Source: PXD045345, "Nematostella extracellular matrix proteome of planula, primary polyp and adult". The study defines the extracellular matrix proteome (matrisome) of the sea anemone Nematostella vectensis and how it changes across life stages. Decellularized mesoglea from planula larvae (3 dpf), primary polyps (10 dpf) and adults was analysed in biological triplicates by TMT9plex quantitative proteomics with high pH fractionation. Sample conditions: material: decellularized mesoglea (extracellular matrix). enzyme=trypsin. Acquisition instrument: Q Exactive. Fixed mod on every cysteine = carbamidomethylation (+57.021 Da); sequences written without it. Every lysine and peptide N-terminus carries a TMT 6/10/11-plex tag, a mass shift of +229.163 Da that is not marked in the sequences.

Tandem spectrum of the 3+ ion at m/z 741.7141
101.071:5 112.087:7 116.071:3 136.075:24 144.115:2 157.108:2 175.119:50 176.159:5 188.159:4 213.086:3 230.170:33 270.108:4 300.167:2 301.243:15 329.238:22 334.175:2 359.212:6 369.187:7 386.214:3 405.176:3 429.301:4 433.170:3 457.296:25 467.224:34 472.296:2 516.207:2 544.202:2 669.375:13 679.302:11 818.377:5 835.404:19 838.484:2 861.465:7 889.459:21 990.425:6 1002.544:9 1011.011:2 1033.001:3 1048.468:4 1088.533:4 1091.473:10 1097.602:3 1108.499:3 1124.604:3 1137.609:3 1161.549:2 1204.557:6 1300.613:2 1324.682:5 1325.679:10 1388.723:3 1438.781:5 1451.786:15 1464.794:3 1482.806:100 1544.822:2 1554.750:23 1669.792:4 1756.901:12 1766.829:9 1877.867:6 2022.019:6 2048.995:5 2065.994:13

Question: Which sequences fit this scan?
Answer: VQPDGYIITGDRPDYER
Estimated confidence: 0.99

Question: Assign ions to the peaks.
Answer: {"101.071": "immonium Q", "112.087": "immonium R-NH3", "136.075": "immonium Y", "157.108": "y1-H2O", "175.119": "y1", "213.086": "int(PD)", "230.170": "intact tag", "270.108": "int(PDG)", "301.243": "a1", "329.238": "b1", "334.175": "int(GYI)", "369.187": "int(DRP)", "429.301": "a2", "433.170": "int(PDGY)", "457.296": "b2", "467.224": "y3", "669.375": "b4", "679.302": "y5", "818.377": "y6-NH3", "835.404": "y6", "861.465": "a6", "889.459": "b6", "990.425": "y8-NH3", "1002.544": "b7", "1091.473": "y9-NH3", "1108.499": "y9", "1204.557": "y10-NH3", "1388.723": "b11", "1544.822": "b12", "1554.750": "y13", "1669.792": "y14", "1756.901": "b14", "1766.829": "y15", "1877.867": "y16-NH3", "2048.995": "b16"}